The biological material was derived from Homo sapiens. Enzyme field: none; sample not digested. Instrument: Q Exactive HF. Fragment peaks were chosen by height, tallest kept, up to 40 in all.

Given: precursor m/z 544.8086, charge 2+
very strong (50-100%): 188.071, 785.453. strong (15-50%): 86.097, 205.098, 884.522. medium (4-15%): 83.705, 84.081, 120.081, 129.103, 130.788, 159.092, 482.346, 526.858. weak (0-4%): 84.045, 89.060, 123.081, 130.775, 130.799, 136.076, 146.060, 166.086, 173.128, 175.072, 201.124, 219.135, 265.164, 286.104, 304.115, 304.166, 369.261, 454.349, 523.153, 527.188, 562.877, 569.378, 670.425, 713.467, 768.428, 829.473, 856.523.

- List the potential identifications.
  RVLISTDVW (0.99)

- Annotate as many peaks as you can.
  86.097 imm. L/I, 159.092 imm. W, 173.128 int IS-CO, 201.124 int IS, 205.098 y1, 286.104 int STD-H2O, 304.115 int STD, 304.166 y2, 369.261 b3, 454.349 a4, 482.346 b4, 569.378 b5, 670.425 b6, 768.428 b7-NH3, 785.453 b7, 856.523 a8, 884.522 b8

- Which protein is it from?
  Eukaryotic initiation factor 4A-III (EIF4A3, P38919), residues 329 to 337.

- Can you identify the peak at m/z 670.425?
  m/z 670.425 is due to b6, that is, the first 6 residues (RVLIST), charge 1+.

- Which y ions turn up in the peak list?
  y1 and y2.

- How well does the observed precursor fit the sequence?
  With a calculated m/z of 544.8086, the error comes to 0.0 ppm.